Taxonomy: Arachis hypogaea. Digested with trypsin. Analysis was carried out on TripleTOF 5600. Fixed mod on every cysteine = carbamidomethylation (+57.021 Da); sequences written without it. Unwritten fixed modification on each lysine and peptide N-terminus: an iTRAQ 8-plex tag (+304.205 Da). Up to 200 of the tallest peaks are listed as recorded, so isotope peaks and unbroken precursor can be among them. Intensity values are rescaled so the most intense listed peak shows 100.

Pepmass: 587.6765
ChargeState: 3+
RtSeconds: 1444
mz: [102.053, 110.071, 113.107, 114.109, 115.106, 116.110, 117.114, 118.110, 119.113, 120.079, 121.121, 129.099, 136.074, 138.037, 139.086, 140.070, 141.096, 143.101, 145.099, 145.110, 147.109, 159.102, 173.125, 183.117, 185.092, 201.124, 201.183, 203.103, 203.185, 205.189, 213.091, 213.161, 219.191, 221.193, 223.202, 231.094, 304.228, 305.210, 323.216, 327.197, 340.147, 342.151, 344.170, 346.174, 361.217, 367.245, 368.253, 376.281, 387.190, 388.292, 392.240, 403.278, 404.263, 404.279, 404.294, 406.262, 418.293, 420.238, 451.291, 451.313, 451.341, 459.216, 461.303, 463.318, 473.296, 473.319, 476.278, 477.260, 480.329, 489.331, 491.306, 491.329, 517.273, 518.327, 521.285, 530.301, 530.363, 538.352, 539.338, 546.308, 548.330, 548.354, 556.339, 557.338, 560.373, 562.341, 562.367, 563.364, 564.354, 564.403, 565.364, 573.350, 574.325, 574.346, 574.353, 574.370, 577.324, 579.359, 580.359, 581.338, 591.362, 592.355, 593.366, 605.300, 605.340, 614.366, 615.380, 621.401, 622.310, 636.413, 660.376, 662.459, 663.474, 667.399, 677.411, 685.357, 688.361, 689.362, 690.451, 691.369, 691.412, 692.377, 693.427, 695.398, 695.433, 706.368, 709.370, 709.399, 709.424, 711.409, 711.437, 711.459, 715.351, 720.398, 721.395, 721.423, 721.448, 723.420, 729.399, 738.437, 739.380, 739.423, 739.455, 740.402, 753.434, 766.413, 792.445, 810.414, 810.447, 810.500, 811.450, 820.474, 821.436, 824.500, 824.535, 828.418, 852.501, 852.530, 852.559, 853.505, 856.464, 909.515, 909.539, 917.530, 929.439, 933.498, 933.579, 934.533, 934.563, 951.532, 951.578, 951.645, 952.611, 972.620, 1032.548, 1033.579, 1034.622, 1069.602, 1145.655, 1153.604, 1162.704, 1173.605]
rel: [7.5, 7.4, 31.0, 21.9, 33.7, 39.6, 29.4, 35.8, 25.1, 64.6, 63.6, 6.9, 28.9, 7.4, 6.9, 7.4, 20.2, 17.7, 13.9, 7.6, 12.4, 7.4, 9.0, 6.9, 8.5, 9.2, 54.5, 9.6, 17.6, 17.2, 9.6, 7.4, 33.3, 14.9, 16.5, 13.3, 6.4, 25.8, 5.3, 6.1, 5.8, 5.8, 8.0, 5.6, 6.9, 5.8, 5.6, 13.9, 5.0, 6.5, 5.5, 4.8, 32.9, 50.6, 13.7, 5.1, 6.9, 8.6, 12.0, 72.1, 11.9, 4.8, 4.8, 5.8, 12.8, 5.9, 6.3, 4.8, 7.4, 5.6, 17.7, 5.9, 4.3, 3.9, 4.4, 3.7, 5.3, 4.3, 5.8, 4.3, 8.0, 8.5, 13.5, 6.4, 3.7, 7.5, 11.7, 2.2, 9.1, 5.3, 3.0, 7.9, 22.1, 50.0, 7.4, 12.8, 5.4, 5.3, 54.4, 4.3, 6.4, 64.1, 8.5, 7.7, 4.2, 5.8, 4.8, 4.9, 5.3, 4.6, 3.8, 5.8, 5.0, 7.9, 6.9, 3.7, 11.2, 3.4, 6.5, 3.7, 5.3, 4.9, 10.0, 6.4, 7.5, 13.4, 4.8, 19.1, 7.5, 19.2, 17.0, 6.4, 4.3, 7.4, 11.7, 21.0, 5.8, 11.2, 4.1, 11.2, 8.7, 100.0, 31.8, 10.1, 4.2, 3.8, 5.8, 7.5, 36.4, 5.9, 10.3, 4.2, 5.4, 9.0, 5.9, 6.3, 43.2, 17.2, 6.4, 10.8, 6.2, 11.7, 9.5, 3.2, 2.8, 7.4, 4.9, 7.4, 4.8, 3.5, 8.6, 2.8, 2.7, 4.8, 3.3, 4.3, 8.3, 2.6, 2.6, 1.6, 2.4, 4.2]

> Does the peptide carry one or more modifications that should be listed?
No modifications to list.

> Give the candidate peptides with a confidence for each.
VSTFIVTEEK
Chance of being right: 99%

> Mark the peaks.
- Imm-E, 102.053
- tag reporter, 113.107
- tag reporter, 114.109
- tag reporter, 115.106
- tag reporter, 116.110
- tag reporter, 117.114
- tag reporter, 118.110
- tag reporter, 119.113
- tag reporter, 121.121
- whole tag, 305.210
- a1, 376.281
- b1, 404.279
- y1, 451.313
- a2, 463.318
- b2-H2O, 473.296
- b2, 491.306
- y2-H2O, 562.341
- a3, 564.354
- b3-H2O, 574.346
- y2, 580.359
- b3, 592.355
- y3-NH3, 692.377
- y3, 709.399
- b4-H2O, 721.423
- b4, 739.423
- y4-H2O, 792.445
- y4, 810.447
- y4+i, 811.450
- b5, 852.501
- b5+i, 853.505
- y5, 909.515
- b6-H2O, 933.579
- b6, 951.578
- b7-H2O, 1034.622

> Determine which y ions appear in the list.
y1, y2, y3, y4 and y5.

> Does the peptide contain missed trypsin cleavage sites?
Zero missed sites.